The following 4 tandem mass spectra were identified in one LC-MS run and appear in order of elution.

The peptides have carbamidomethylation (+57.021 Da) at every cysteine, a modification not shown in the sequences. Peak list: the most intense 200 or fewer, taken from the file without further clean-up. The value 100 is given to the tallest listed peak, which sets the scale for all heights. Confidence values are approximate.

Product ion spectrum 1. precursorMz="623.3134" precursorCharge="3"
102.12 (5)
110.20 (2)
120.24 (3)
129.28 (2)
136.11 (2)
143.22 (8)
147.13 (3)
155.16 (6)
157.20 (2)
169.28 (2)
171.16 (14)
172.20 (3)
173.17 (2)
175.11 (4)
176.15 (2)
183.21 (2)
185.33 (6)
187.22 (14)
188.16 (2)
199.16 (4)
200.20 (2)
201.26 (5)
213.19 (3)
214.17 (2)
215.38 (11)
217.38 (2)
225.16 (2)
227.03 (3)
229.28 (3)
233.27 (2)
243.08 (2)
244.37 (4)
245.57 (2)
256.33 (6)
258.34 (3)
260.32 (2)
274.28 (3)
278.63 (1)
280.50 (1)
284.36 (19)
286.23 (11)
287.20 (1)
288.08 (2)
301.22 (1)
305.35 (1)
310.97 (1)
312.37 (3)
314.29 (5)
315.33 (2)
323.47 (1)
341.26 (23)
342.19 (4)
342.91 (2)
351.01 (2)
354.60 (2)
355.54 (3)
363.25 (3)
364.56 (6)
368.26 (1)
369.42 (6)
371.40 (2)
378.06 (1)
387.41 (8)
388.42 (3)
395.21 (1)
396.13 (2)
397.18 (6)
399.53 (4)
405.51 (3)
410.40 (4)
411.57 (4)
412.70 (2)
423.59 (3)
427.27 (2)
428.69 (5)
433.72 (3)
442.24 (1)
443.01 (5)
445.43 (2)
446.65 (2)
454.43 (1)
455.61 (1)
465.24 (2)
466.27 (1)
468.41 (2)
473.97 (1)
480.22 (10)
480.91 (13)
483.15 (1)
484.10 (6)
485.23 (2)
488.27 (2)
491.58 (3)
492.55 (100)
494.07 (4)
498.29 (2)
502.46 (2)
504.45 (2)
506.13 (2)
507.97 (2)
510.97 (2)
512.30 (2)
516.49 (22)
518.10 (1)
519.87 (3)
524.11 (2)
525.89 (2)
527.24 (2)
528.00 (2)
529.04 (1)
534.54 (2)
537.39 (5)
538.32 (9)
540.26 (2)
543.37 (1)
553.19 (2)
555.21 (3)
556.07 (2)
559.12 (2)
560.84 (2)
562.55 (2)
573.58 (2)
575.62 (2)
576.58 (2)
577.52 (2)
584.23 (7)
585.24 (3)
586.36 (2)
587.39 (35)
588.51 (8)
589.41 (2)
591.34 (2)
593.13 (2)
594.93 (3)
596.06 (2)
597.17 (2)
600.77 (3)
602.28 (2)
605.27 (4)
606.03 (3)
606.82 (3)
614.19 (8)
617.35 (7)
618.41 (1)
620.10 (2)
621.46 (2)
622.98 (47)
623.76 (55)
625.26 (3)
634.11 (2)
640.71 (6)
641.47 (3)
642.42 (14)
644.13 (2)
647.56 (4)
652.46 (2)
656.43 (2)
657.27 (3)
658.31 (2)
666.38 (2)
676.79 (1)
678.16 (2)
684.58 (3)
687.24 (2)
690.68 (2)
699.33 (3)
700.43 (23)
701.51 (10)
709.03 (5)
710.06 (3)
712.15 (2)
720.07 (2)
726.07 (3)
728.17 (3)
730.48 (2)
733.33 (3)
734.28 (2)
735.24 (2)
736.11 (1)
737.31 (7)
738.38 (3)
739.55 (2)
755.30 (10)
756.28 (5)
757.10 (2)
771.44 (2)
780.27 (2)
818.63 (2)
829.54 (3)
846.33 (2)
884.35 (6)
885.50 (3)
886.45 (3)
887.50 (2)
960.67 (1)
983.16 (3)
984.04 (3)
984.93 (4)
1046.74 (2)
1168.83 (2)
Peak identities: 110.20: immonium H, 175.11: y1, 274.28: y2, 387.41: y3, 388.42: y3 isotope, 397.18: b4, 492.55: y9++, 516.49: y4, 555.21: b6, 587.39: y5, 588.51: y5 isotope, 642.42: b7, 700.43: y6, 701.51: y6 isotope, 755.30: b8, 756.28: b8 isotope, 829.54: y7
Possible peptides:
* GSDHSASLEPGELAELVR selected as M+1	probable
* ELNARPM[Oxidation]GVFMCSVLK	outside chance
Bonds covered: 12 of 17

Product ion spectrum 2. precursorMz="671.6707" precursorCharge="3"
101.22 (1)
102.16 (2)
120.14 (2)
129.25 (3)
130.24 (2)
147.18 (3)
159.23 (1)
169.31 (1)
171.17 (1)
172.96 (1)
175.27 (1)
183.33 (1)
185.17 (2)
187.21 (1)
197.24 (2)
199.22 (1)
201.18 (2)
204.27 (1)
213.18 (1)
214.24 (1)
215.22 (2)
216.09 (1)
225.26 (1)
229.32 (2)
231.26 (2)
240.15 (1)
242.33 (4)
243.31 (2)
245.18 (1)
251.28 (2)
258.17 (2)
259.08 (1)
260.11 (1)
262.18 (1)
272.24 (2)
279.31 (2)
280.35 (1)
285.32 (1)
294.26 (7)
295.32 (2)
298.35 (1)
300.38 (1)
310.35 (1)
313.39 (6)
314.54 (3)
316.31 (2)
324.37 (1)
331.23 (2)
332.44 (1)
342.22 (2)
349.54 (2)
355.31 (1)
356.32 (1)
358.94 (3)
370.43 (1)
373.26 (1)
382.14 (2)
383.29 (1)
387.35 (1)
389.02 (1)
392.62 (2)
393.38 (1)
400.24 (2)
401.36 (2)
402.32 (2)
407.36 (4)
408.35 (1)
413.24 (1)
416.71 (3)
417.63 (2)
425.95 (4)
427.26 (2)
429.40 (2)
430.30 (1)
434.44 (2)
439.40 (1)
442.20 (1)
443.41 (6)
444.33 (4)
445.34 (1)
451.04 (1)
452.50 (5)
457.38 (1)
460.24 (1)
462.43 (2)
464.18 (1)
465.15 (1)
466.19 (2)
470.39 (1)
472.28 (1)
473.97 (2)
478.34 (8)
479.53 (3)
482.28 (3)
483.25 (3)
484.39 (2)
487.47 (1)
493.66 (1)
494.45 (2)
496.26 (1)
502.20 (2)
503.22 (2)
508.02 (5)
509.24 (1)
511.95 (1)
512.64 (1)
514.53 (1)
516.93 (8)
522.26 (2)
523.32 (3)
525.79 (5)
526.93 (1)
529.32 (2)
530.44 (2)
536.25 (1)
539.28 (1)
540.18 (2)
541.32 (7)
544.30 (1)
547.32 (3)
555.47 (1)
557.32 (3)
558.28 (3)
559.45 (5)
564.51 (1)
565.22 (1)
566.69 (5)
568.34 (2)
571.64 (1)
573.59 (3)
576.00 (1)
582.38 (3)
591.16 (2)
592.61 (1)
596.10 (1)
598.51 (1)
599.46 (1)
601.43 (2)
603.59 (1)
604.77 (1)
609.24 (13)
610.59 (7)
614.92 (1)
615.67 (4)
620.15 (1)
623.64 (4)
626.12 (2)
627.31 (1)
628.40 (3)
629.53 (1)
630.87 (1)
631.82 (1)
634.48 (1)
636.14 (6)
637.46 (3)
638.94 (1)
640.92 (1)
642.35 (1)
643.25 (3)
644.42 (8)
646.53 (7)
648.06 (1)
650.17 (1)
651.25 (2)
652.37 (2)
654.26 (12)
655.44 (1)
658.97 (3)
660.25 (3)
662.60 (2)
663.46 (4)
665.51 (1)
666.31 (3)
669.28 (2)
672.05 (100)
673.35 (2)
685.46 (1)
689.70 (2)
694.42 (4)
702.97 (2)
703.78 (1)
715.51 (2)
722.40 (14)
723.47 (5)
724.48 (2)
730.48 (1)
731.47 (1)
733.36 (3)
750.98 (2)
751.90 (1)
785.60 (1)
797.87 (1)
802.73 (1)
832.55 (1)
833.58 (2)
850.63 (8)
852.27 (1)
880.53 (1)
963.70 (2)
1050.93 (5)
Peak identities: 101.22: a1, 120.14: immonium F, 147.18: y1, 204.27: y3++, 258.17: b2, 294.26: y2, 387.35: b3, 407.36: y3, 408.35: y3 isotope, 478.34: y4, 479.53: y4 isotope, 502.20: b4, 516.93: b10-H2O++, 525.79: b10++, 541.32: b5-H2O, 559.45: b5, 582.38: b11++, 609.24: y5, 640.92: y11++, 702.97: b13++, 722.40: y6, 723.47: y6 isotope, 733.36: b7, 850.63: y7, 963.70: y8
Possible peptides:
* KEEDGSSSTEIQLMAIFK	secure
Bonds covered: 13 of 17
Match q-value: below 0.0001

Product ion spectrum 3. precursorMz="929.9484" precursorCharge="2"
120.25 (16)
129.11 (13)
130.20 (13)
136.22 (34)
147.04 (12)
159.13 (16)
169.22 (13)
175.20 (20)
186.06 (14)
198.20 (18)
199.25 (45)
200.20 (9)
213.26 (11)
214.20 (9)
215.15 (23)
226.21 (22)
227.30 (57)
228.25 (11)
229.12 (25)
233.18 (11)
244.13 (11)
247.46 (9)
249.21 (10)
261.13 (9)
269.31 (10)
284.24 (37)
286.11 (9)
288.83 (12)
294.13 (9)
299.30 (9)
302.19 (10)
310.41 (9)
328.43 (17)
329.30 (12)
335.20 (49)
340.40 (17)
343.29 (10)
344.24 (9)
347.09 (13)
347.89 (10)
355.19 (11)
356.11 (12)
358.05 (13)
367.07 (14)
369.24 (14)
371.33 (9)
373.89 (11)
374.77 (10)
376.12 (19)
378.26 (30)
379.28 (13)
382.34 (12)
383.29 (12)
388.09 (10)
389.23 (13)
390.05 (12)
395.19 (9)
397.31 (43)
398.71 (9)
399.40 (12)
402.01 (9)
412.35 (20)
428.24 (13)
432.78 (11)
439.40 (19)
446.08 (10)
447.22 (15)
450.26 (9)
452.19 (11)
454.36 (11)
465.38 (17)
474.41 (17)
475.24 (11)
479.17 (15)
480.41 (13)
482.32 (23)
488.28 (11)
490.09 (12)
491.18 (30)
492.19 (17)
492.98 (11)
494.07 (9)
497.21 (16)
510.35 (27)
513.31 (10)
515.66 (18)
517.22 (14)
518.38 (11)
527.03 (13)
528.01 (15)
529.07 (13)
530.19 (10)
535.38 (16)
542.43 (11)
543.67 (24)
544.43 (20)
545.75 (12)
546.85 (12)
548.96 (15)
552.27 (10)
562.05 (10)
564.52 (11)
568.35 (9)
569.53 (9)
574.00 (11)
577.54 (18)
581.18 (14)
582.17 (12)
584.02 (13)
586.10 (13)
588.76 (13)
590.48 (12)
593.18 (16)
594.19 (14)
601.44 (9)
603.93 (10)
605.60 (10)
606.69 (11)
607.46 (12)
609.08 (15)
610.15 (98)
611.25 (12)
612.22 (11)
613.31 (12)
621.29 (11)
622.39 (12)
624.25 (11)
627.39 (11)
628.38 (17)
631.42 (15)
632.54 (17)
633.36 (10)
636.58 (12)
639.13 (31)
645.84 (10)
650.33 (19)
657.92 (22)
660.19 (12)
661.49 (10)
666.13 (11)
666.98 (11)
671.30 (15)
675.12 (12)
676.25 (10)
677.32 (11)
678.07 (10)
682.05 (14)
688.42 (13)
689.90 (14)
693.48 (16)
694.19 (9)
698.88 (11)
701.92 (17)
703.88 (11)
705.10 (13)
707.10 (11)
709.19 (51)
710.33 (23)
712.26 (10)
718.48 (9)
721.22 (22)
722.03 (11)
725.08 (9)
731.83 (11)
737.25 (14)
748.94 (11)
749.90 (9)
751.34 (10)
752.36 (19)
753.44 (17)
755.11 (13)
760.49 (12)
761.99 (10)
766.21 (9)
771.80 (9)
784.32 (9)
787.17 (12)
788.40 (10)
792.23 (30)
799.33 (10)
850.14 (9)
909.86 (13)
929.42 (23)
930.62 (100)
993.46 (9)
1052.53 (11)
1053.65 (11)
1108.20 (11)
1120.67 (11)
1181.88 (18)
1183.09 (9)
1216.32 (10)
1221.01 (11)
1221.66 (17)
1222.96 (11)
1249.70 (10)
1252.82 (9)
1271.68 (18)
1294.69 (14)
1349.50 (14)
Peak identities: 159.13: immonium W, 175.20: y1, 199.25: a2, 227.30: b2, 335.20: y2, 340.40: b3, 397.31: b4, 450.26: y3, 510.35: b5, 610.15: y4, 611.25: y4 isotope, 709.19: y5, 710.33: y5 isotope, 1249.70: b11, 1349.50: y10
Possible peptides:
* LILGLQDNPWVCDCR	secure
Bonds covered: 9 of 14
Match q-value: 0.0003

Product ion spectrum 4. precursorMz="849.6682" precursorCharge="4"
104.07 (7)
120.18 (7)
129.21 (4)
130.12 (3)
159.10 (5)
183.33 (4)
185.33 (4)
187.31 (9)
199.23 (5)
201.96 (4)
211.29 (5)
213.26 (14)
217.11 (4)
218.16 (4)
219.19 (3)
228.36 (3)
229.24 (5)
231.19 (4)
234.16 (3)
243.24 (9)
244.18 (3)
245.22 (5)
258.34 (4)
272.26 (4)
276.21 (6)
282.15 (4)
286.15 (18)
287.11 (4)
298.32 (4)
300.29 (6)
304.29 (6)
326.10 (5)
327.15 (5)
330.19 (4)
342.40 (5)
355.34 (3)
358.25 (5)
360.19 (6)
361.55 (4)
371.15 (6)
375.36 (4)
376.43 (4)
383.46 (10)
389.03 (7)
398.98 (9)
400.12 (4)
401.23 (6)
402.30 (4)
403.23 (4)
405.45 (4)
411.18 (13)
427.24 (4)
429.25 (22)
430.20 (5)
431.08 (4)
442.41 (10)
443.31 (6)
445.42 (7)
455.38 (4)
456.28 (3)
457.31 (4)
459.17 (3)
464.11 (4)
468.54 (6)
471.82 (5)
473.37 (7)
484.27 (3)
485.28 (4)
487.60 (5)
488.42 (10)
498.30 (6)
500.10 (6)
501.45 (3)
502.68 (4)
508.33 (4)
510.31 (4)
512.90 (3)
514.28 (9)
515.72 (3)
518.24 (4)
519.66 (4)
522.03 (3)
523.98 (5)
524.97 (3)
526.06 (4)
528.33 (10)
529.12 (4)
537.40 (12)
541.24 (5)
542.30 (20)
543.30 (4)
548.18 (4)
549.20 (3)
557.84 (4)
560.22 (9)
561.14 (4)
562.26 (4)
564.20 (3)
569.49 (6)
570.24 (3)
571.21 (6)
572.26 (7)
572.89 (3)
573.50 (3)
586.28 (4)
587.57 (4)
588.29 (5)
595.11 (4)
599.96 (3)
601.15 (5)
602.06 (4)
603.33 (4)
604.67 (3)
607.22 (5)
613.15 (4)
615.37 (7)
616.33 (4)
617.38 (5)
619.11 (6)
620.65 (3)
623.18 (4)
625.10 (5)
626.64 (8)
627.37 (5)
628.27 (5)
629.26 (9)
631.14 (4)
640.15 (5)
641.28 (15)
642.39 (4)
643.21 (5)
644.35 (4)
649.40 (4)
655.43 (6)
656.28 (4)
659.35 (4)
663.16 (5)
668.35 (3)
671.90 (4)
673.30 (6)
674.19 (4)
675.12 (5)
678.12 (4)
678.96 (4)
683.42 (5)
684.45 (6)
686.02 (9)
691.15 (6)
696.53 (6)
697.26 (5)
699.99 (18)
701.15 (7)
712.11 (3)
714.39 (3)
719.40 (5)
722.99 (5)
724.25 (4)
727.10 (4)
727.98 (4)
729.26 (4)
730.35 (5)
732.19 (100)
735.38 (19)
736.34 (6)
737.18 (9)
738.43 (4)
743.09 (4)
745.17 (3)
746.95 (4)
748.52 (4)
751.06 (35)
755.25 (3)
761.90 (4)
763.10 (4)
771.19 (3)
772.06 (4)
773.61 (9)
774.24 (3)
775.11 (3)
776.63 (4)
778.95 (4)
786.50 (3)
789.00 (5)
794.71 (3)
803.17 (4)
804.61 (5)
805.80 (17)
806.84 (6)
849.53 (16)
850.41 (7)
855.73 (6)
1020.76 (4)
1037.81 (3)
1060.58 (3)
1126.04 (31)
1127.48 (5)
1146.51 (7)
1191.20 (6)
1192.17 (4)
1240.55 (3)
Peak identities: 104.07: immonium M, 120.18: immonium F, 187.31: b2, 234.16: y2, 286.15: b3, 442.41: y4, 528.33: b5, 537.40: y15+++, 732.19: y14++, 735.38: y7, 736.34: y7 isotope, 751.06: y21+++, 805.80: y15++, 1126.04: y21++, 1146.51: b10
Possible peptides:
* DAVLEDCLVMPDSEIVFPLDM[Oxidation]GVVGHVAHSK	secure
Bonds covered: 9 of 30
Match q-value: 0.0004

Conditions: Sample origin: Mus musculus. Peptides were generated by digestion with trypsin. How were the spectra acquired? On Orbitrap Fusion Lumos, using HCD. The fragment scans are low resolution (about ±0.5 m/z).